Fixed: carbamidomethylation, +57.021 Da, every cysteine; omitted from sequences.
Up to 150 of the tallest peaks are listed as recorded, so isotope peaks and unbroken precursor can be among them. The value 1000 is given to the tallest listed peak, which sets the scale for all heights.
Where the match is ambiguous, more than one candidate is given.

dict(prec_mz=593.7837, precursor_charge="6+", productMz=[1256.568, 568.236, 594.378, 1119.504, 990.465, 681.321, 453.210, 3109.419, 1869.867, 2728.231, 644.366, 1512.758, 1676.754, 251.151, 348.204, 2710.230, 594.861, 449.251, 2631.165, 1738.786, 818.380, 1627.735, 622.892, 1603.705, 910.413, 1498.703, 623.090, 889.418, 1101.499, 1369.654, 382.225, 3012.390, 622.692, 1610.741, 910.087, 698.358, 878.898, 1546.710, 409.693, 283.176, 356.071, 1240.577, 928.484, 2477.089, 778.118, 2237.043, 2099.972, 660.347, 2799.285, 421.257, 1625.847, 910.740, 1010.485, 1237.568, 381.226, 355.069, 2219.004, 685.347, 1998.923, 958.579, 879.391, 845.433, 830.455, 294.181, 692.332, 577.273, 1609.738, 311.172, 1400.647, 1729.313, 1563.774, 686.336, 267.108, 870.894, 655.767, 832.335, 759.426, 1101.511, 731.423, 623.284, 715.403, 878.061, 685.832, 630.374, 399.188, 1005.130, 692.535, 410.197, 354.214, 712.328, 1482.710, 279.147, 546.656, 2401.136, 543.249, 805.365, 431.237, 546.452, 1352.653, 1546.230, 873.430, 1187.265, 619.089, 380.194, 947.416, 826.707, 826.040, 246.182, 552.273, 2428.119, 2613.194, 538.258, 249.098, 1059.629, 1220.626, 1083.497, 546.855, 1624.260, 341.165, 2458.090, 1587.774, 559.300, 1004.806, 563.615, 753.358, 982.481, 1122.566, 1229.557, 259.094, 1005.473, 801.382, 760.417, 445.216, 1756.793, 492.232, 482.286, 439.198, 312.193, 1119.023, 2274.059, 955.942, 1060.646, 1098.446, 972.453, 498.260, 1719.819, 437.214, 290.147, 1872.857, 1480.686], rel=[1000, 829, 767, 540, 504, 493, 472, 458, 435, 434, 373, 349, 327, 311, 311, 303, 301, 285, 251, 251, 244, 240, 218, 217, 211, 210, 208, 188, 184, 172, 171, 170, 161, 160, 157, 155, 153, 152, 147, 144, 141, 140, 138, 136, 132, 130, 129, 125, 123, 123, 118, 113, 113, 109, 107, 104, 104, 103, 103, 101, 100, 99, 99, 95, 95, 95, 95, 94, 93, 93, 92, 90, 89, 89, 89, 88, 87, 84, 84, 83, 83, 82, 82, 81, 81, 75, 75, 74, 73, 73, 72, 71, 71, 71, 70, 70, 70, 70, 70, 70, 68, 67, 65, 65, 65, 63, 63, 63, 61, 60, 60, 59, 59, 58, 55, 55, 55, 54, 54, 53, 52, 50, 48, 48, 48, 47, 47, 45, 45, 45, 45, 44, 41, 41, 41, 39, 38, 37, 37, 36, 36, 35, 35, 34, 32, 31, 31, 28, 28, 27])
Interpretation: TPLHPGGVAPHQEHTELEEELHETAHIDYDR
Conf.: confident
Monoisotopic mass: 3556.6607 Da
Mass error: -0.6 ppm
Cleavages seen: 24 of 30
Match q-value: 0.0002
Precursor neutral mass: 3556.659 Da
Stretches of unproven order: T1-L3, H11-E13, D30-R31
Annotation:
mz,ion
249.098,internal EH-H2O
251.151,internal LH
259.094,internal EE
267.108,internal EH
290.147,y2
294.181,b3-H2O
311.172,internal PGGV
312.193,b3
341.165,y5^2
348.204,internal PLH
380.194,internal ELH
409.693,y6^2
410.197,y6^2 13C
421.257,a4
431.237,b4-H2O
437.214,internal AHID
439.198,internal HETA
445.216,y7^2
449.251,b4
453.210,y3
543.249,y13^3
559.300,internal PLHPGG
563.615,b16^3
568.236,y4
660.347,b7
681.321,y5
731.423,a8
759.426,b8
805.365,y13-H2O^2
818.380,y6
830.455,b9
878.898,y14^2
889.418,y7
910.087,y22^3
910.413,y22^3 13C
910.740,y22^3 13C2
972.453,y8-H2O
990.465,y8
1004.806,y26^3
1101.499,y9-H2O
1119.023,y18^2
1119.504,y9
1256.568,y10
1369.654,y11
1480.686,y12-H2O
1498.703,y12
1546.230,y27-H2O^2
1546.710,y27-NH3^2
1609.738,y13-H2O
1610.741,y13-NH3
1627.735,y13
1719.819,y30-H2O^2
1738.786,y14-H2O
1756.793,y14
1869.867,y15
1998.923,y16
2099.972,y17
2219.004,y18-H2O
2237.043,y18
2477.089,y20-NH3
2613.194,y21-H2O
2631.165,y21
2710.230,y22-H2O
2728.231,y22
2799.285,y23
3012.390,y26
3109.419,y27

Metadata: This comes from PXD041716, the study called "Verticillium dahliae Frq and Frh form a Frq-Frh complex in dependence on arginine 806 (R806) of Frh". The sample was taken from Verticillium dahliae JR2. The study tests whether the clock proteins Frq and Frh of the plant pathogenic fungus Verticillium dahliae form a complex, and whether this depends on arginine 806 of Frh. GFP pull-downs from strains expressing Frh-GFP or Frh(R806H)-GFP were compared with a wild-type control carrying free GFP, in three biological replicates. Cleavage enzyme: trypsin. Spectra were acquired on Q Exactive HF. These are deconvoluted peaks, so an ion of higher charge, the precursor included, can appear at its 1+ m/z.